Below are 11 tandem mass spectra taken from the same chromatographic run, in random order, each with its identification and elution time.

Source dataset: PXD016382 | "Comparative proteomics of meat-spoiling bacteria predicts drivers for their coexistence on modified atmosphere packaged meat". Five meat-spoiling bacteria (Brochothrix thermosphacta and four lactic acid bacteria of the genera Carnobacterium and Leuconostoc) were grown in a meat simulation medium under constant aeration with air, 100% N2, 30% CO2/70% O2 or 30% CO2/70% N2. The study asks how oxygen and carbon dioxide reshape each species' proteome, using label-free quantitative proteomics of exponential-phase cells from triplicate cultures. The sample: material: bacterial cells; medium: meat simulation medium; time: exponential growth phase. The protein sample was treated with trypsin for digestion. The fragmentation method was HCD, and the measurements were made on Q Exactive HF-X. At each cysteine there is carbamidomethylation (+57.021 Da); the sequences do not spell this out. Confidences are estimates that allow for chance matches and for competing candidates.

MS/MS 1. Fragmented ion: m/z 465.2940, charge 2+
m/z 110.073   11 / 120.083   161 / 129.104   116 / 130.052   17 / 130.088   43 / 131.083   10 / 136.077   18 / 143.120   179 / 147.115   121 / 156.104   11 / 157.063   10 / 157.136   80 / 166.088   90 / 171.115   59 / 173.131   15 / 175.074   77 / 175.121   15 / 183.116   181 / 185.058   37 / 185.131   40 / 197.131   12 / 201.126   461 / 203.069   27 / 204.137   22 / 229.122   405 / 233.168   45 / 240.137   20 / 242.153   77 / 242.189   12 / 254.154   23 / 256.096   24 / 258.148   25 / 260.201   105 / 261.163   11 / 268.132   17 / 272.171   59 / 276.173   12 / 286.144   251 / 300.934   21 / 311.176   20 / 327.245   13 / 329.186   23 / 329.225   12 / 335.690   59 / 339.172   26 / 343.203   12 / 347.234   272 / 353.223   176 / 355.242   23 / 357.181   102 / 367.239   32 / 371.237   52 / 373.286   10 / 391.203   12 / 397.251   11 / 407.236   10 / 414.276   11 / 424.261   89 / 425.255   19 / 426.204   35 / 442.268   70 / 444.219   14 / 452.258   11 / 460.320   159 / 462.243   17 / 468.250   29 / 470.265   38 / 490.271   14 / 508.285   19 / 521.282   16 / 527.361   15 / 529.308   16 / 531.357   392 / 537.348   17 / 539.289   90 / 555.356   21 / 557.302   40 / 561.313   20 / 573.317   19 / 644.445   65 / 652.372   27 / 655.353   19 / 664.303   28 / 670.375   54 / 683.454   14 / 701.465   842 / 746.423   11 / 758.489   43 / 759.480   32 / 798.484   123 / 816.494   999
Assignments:
- 816.49: y8
- 701.47: y7
- 201.13: a2
- 229.12: b2
- 531.36: y5
- 347.23: y3
- 286.14: b3
- 143.12: GL-CO internal
- 460.32: y4
- 798.48: y8-H2O
- 147.12: y1
- 129.10: y1-H2O
- 260.20: y2
- 357.18: DGLA internal
- 157.14: LA-CO internal
- 242.15: GLA internal
- 644.45: y6
- 171.12: GL internal
- 130.09: y1-NH3
- 185.13: LA internal
- 470.27: b5
- 652.37: b7-H2O
- 258.15: a3
- 355.24: GLAL internal
- 268.13: b3-H2O
- 683.45: y7-H2O
- 242.19: y2-H2O
- 329.23: y3-H2O
- 452.26: b5-H2O
Best candidate: IDGLALSLK
Confidence: 99%
RT: 50.9 min

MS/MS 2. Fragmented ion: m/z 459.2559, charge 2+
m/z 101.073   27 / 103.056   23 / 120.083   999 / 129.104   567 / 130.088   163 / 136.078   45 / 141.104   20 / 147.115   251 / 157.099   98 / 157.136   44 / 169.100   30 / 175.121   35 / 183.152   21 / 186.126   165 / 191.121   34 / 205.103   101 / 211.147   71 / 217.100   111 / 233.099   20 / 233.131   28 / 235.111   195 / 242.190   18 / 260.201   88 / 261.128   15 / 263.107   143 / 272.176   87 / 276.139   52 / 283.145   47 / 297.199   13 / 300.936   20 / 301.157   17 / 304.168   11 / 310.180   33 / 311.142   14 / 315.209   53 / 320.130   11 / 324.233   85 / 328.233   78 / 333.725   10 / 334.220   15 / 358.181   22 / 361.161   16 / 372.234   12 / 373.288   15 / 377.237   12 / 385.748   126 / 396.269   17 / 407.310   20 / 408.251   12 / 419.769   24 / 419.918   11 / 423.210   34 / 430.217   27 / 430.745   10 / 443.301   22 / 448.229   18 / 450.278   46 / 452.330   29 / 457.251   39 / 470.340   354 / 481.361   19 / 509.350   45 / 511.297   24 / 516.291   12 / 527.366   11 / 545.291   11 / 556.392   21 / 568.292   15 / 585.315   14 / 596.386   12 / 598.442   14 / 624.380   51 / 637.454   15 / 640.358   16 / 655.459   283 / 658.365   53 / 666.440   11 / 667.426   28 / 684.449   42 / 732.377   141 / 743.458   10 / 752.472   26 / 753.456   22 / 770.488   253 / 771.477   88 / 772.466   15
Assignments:
- 120.08: imm. F
- 129.10: y1-H2O
- 147.12: y1
- 186.13: b2
- 130.09: y1-NH3
- 732.38: y5
- 136.08: imm. Y
- 457.25: y3
- 423.21: FQF internal
- 310.18: y2
- 169.10: b2-NH3
- 101.07: imm. Q
- 358.18: y5-NH3++
- 585.32: y4
- 430.75: y6++
Best candidate: GKFQFYK
Confidence: 98%
RT: 34.7 min

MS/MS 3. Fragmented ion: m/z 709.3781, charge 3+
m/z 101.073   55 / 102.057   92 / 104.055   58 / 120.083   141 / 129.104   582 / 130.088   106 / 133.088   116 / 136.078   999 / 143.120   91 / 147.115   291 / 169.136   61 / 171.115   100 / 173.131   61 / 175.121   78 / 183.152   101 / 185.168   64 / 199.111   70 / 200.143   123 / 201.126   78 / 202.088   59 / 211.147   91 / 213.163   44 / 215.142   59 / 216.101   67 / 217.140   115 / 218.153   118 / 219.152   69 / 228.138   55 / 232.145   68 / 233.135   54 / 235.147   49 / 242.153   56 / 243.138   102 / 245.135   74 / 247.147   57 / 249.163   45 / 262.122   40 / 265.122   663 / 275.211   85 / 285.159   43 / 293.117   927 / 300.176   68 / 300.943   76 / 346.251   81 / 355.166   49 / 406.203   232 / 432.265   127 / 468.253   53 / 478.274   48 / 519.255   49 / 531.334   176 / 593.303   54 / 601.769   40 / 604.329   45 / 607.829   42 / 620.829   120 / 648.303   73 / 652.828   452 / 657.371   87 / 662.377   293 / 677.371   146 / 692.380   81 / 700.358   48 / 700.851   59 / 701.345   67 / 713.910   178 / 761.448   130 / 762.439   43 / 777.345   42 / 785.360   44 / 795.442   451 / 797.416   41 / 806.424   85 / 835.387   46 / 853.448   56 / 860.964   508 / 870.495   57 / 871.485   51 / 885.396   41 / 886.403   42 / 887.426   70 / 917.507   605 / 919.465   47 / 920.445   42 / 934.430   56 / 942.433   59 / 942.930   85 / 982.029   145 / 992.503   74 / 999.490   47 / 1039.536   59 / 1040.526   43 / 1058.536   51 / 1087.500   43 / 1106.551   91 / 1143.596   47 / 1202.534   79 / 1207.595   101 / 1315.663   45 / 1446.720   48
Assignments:
- 136.08: imm. Y
- 293.12: b2
- 265.12: a2
- 917.51: y15++
- 129.10: y1-H2O
- 860.96: y14++
- 795.44: y13++
- 147.12: y1
- 406.20: b3
- 713.91: y12++
- 982.03: y16++
- 200.14: AK internal
- 217.14: IM-CO internal
- 130.09: y1-NH3
- 243.14: EI internal
- 102.06: imm. E
- 657.37: y11++
- 275.21: y2
- 346.25: y3
- 245.14: IM internal
- 185.17: IV-CO internal
- 215.14: EI-CO internal
- 104.06: imm. M
- 213.16: IV internal
- 607.83: y10++
Best candidate: YEIMYIVRPDIEEEAKK
Confidence: 99%
RT: 49.6 min

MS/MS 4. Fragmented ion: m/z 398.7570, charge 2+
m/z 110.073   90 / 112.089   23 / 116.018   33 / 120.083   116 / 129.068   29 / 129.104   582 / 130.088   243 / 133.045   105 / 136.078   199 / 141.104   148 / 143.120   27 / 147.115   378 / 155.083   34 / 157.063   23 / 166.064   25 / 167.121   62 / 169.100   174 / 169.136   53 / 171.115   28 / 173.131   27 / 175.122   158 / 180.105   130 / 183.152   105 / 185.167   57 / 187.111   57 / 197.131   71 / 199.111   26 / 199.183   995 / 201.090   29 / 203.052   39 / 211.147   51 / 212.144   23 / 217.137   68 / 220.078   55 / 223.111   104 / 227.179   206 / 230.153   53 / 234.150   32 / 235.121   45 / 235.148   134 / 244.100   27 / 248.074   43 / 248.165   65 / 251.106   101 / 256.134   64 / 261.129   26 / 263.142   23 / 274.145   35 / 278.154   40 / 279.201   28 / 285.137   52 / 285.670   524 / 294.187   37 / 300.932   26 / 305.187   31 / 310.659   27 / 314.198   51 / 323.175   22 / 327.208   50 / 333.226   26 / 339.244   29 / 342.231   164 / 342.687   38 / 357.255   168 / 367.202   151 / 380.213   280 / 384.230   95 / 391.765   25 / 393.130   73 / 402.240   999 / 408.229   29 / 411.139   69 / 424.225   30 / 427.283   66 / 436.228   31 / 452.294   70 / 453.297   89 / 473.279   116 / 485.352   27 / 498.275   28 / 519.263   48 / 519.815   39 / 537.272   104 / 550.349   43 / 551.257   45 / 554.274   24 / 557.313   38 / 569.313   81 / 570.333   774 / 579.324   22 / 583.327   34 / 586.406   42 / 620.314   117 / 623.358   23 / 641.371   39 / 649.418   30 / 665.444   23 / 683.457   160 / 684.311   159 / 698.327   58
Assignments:
- 402.24: y4
- 199.18: a2
- 570.33: y6
- 129.10: y1-H2O
- 285.67: y6++
- 147.12: y1
- 130.09: y1-NH3
- 227.18: b2
- 169.10: PA internal
- 141.10: PA-CO internal
- 473.28: y5
- 183.15: IP-CO internal
- 384.23: y4-H2O
- 248.17: y2
- 256.13: PGT internal
- 230.15: y2-H2O
- 211.15: IP internal
- 155.08: PG internal
- 305.19: y3
- 424.23: PAPGT internal
- 323.18: PAPG internal
Best candidate: LIPAPGTK
Confidence: 99%
RT: 32.0 min

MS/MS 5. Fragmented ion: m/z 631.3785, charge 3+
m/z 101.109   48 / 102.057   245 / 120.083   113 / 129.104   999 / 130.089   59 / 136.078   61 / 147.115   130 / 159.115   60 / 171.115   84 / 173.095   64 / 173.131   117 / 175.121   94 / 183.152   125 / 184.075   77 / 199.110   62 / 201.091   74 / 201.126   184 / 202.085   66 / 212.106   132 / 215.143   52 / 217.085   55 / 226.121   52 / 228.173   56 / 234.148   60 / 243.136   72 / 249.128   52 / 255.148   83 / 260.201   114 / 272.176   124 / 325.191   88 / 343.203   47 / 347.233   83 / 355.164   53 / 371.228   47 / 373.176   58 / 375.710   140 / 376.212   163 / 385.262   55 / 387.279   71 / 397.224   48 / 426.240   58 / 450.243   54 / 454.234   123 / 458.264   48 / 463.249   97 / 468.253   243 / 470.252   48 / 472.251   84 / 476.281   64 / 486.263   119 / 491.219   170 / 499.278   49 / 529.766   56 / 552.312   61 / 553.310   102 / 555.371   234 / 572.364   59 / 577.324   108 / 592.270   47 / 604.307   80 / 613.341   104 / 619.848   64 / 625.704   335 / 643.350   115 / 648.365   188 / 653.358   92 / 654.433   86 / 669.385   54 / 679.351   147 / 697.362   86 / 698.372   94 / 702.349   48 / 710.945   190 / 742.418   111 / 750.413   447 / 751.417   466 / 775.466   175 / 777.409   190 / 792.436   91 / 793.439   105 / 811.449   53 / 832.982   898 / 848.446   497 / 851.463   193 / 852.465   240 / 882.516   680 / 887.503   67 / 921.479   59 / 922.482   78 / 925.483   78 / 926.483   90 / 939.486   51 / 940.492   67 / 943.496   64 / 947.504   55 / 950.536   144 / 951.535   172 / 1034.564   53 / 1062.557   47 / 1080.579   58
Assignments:
- 832.98: y15++
- 882.52: y16++
- 625.70: p-NH3+++
- 102.06: imm. E
- 555.37: y5
- 710.95: y13++
- 775.47: y14++
- 272.18: y2
- 454.23: b4-H2O
- 175.12: y1
- 325.19: b3-H2O
- 654.43: y6
- 472.25: b4
- 255.15: y2-NH3
- 619.85: b11++
- 228.17: b2
- 385.26: y3
- 669.39: b12++
- 101.11: a1
- 343.20: b3
Best candidate: KVDEIRPLASEVGILPR
Confidence: 99%
Likely interfering peptide: EDKIPNLEVTPTYEIK, charge 3, m/z 630.34; its peaks: y1 147.12, y2 260.20, b3 373.18, b4 486.26, y4 552.31, y5 653.36, b6 697.36, y6 750.41, y7 851.46, b8 939.49, y8 950.54
RT: 49.0 min

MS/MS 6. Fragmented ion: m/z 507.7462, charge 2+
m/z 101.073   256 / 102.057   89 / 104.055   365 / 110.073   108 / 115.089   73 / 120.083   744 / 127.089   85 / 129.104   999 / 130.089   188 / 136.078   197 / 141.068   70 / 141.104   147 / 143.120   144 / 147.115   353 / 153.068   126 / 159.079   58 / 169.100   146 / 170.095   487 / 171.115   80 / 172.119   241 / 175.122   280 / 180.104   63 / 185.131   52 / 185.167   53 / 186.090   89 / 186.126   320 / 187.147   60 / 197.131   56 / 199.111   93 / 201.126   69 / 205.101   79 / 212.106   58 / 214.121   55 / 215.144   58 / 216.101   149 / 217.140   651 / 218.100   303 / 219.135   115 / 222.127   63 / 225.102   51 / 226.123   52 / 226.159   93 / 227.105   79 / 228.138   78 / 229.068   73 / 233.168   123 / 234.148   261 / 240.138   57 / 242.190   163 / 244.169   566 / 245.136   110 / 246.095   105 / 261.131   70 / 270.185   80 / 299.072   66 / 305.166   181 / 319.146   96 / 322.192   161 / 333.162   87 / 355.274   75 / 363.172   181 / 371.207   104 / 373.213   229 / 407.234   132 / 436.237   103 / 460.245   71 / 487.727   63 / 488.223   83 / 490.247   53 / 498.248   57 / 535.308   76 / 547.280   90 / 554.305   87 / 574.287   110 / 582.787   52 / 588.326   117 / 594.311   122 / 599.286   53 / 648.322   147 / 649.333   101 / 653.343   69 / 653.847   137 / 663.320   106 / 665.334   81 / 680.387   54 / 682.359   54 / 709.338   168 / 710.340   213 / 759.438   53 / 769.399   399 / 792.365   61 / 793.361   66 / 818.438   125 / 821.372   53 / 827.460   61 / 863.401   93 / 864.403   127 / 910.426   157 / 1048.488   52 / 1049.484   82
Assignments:
- 129.10: y1-H2O
- 120.08: imm. F
- 244.17: y2
- 769.40: y6
- 104.06: imm. M
- 147.12: y1
- 218.10: a2
- 101.07: imm. Q
- 136.08: imm. Y
- 130.09: y1-NH3
- 363.17: SQF internal
- 407.23: y3
- 246.10: b2
- 226.16: y2-H2O
- 554.31: y4
- 665.33: y5-NH3
- 229.07: b2-NH3
- 682.36: y5
Best candidate: NMSQFYPK
Confidence: 99%
RT: 39.1 min

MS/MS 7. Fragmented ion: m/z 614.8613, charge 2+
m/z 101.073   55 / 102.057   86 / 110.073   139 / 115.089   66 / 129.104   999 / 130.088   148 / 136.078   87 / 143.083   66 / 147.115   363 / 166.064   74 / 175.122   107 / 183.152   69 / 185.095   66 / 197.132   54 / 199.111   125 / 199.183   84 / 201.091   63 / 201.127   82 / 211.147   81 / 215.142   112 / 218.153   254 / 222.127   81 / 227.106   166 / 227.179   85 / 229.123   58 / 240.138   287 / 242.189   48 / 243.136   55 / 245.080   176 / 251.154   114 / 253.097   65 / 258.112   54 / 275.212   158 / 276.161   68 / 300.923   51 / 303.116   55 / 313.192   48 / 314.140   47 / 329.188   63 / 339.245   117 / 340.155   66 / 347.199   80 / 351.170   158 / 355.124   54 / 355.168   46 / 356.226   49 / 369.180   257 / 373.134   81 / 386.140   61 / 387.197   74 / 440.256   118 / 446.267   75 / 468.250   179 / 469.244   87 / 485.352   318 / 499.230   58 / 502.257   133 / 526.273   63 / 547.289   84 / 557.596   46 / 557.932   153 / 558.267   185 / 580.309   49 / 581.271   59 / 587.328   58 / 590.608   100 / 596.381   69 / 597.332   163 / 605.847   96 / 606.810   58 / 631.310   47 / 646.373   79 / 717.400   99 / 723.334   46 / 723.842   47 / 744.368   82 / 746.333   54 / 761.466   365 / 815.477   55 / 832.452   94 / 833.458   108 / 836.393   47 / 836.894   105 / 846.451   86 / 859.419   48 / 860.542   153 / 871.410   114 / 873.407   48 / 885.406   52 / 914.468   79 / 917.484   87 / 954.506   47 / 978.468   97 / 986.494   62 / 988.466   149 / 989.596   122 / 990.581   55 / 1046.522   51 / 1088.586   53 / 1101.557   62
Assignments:
- 129.10: y1-H2O
- 761.47: y6
- 147.12: y1
- 485.35: y4
- 240.14: b2
- 369.18: b3
- 468.25: b4
- 351.17: b3-H2O
- 275.21: y2
- 860.54: y7
- 130.09: y1-NH3
- 440.26: a4
- 339.25: PIK internal
- 469.24: b8-NH3++
- 102.06: imm. E
- 744.37: b6
- 222.13: b2-H2O
- 596.38: y5-H2O
- 101.07: imm. Q
- 954.51: b8
Best candidate: (-17.03)-QKEVFEPIKK
Confidence: 99%
Likely interfering peptide: SPEAEAVAEATR, charge 2, m/z 615.81; its peaks: y1 175.12, b2 185.10, b3 314.14, y5 547.29, y7 717.40, y9 917.48, y10 1046.52
RT: 36.1 min

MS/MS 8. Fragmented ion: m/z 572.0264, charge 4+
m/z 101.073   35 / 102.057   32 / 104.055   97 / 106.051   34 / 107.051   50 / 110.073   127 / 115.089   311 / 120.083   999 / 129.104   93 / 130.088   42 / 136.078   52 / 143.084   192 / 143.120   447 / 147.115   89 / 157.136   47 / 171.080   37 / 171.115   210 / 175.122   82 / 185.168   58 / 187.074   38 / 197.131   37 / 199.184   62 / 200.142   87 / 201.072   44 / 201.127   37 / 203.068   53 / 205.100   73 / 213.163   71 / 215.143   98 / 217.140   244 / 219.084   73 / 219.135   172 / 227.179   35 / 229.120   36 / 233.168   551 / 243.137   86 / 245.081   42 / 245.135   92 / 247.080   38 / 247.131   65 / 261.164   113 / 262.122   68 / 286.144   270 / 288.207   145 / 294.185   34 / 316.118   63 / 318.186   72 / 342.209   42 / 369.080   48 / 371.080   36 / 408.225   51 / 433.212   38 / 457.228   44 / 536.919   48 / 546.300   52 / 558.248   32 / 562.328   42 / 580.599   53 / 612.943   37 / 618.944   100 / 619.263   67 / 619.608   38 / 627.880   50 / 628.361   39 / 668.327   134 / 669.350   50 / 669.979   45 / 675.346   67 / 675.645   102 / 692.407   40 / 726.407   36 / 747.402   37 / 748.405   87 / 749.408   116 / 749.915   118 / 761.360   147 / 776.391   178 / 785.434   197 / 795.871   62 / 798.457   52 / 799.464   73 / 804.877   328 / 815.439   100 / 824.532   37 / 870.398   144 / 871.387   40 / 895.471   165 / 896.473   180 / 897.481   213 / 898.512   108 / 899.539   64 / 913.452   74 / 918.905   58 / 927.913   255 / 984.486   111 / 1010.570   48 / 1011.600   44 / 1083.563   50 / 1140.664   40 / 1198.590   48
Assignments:
- 120.08: imm. F
- 233.17: a2
- 143.12: GL-CO internal
- 804.88: y14++
- 286.14: GLD internal
- 927.91: y16++
- 171.12: GL internal
- 776.39: y6
- 761.36: y13++
- 288.21: y2
- 870.40: b16++
- 668.33: y11++
- 110.07: imm. H
- 261.16: b2
- 984.49: y8
- 675.65: y18+++
- 618.94: y16+++
- 215.14: EL-CO internal
- 104.06: imm. M
- 243.14: EL internal
- 175.12: y1
- 913.45: y7
- 205.10: FG internal
- 219.08: MS internal
- 318.19: b3
- 675.35: y5
- 795.87: y14-H2O++
- 918.91: y16-H2O++
- 580.60: b16+++
- 546.30: b5
- 1083.56: y9
- 536.92: y14+++
- 1198.59: y10
- 201.07: MS-H2O internal
- 457.23: y7++
- 247.08: DM internal
- 433.21: FGLD internal
- 187.07: GE internal
- 201.13: LD-CO internal
- 229.12: LD internal
- 102.06: imm. E
Best candidate: LFGLDMSGEHDVAHTEEELR
Confidence: 99%
RT: 51.1 min

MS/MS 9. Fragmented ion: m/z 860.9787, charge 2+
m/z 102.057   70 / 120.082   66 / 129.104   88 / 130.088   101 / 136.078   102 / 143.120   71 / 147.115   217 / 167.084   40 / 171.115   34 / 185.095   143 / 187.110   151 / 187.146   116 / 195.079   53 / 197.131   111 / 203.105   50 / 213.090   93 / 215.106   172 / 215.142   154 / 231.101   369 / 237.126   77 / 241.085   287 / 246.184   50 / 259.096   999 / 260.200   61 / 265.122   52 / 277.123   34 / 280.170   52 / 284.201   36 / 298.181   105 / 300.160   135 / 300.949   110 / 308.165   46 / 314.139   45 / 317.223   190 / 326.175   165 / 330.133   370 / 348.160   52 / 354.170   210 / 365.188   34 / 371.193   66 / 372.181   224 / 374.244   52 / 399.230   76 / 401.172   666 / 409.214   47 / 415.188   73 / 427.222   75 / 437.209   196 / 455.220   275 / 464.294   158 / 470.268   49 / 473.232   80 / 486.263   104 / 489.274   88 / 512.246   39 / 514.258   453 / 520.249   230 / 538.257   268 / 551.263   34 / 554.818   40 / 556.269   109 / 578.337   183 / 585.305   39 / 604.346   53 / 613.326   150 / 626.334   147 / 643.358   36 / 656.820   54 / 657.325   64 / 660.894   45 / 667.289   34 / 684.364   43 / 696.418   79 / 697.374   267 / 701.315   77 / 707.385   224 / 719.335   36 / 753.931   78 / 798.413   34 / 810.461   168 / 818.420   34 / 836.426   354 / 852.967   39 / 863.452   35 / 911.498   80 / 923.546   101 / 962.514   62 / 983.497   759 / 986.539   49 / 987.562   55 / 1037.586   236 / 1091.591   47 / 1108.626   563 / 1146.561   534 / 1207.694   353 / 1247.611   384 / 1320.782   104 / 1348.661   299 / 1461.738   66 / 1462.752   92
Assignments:
- 401.17: b4
- 1108.63: y10
- 514.26: b5
- 330.13: b3
- 1207.69: y11
- 697.37: y6
- 1037.59: y9
- 147.12: y1
- 215.11: b2
- 810.46: y7
- 187.11: a2
- 613.33: b6
- 626.33: y5
- 300.16: DAL internal
- 1320.78: y12
- 486.26: a5
- 130.09: y1-NH3
- 923.55: y8
- 489.27: y4
- 129.10: y1-H2O
- 911.50: b9
- 696.42: y13++
- 753.93: y14++
- 399.23: VDAL internal
- 604.35: y11++
- 374.24: y3
- 246.18: y2
- 1091.59: y10-NH3
- 660.89: y12++
- 684.36: b7
- 554.82: y10++
- 284.20: ALV internal
- 798.41: b8
Best candidate: DVDALVANLIAHDQVK
Confidence: 99%
Likely interfering peptide: EELTTYFEENFGLK, charge 2, m/z 860.42; its peaks: b2 259.10, y2 260.20, y3 317.22, b3 372.18, y4 464.29, b4 473.23, y5 578.34, y6 707.39, y7 836.43, y8 983.50, y9 1146.56, y10 1247.61, y11 1348.66, y12 1461.74
RT: 60.4 min

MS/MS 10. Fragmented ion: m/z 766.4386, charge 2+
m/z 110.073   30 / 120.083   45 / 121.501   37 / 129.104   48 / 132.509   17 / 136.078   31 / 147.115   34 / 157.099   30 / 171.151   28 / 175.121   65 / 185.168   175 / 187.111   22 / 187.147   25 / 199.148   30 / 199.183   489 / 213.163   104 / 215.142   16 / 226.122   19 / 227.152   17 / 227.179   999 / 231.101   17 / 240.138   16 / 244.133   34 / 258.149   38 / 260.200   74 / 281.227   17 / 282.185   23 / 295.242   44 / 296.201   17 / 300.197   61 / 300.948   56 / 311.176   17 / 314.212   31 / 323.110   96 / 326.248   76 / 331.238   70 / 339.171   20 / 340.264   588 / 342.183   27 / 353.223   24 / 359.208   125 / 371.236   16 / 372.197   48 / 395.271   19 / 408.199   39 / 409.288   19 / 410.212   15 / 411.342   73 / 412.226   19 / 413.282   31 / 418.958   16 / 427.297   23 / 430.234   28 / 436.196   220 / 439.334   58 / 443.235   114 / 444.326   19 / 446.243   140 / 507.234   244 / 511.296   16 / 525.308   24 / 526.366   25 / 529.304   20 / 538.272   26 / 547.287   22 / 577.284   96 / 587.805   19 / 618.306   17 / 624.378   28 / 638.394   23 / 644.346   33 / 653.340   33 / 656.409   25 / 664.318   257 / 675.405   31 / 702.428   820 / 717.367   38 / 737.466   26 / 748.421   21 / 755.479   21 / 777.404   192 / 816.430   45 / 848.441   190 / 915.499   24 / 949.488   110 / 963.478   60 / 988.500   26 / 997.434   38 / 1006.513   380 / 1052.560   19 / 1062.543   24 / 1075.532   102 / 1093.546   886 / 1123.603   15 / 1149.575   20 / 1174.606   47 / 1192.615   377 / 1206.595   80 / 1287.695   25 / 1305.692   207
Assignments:
- 227.18: b2
- 1093.55: y11
- 340.26: b3
- 199.18: a2
- 1006.51: y10
- 1192.62: y12
- 664.32: y6
- 1305.69: y13
- 777.40: y7
- 848.44: y8
- 185.17: LV-CO internal
- 446.24: y4
- 359.21: y3
- 949.49: y9
- 213.16: LV internal
- 1075.53: y11-H2O
- 577.28: y5
- 326.25: LLV internal
- 411.34: a4
- 175.12: y1
- 300.20: LVS internal
- 439.33: b4
- 1174.61: y12-H2O
- 244.13: VSG internal
- 644.35: y13-H2O++
- 413.28: LLVS internal
- 342.18: y3-NH3
- 737.47: b8-H2O
- 988.50: y10-H2O
- 538.27: y11-H2O++
- 526.37: b5
- 1287.70: y13-H2O
- 282.19: LVS-H2O internal
- 187.11: VS internal
- 755.48: b8
- 587.81: y12-H2O++
- 226.12: VSG-H2O internal
Best candidate: LLLVSGTALSMSPSR
Confidence: 99%
RT: 55.1 min

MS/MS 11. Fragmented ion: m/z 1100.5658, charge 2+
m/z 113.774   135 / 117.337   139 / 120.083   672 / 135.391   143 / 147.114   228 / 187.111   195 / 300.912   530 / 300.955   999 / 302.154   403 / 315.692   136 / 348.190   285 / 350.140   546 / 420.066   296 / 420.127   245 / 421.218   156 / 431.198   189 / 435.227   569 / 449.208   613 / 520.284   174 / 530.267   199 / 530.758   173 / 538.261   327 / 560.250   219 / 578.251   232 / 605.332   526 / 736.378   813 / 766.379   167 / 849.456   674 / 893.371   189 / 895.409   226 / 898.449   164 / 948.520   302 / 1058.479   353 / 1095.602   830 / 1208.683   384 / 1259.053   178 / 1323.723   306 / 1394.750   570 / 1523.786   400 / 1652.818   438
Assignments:
- 1095.60: y11
- 736.38: y8
- 849.46: y9
- 120.08: imm. F
- 449.21: b4
- 1394.75: y14
- 435.23: y5
- 350.14: SFD internal
- 605.33: y7
- 1652.82: b15
- 1523.79: y15
- 1208.68: y12
- 948.52: y10
- 348.19: y4
- 147.11: y1
- 530.27: b5-H2O
- 187.11: b2
- 431.20: b4-H2O
Best candidate: VSFDVEEGEIFVIMGLSGSGK
Confidence: 99%
RT: 69.1 min